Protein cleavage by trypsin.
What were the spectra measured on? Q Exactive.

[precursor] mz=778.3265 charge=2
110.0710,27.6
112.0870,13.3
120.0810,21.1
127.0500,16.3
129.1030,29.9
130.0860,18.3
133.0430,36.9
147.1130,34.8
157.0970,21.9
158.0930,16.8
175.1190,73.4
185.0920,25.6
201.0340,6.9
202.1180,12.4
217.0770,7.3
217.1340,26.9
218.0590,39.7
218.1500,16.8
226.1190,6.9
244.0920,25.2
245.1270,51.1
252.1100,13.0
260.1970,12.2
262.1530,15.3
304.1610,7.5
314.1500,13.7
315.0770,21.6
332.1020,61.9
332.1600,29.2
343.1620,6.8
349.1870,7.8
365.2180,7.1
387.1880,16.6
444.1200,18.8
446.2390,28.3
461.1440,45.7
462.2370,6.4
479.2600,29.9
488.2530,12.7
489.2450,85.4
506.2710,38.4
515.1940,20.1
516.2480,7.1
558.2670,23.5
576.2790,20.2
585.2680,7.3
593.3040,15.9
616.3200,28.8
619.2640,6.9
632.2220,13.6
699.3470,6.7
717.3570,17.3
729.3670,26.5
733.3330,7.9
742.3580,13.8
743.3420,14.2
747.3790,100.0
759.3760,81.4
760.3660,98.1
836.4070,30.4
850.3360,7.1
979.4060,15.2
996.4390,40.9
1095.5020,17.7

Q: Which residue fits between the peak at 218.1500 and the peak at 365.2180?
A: The match is phenylalanine (F): gap 147.0680, residue mass 147.0684.

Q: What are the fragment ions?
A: 147.1130 y1 +K | 218.1500 y2 +A | 365.2180 y3 +F | 479.2600 y4 +N | 616.3200 y5 +H | 836.4070 y7 +GY | 996.4390 y8 +C[+57.0215] | 1095.5020 y9 +V | 218.0590 b2 +C[+57.0215]G | 332.1020 b3 +N | 461.1440 b4 +E | 129.1030 y1-H2O | 130.0860 y1-NH3 | 462.2370 y4-NH3 | 979.4060 y8-NH3 | 315.0770 b3-NH3 | 444.1200 b4-NH3 | 133.0430 a1 | 343.1620 internal NEV | 110.0710 imm H | 120.0810 imm F

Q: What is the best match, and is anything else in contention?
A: C[+57.0215]GNEVC[+57.0215]GYHNFAK
Est. probability: 0.99

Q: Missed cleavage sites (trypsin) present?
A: The peptide contains none.

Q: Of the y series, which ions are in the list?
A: y1, y2, y3, y4, y5, y7, y8 and y9.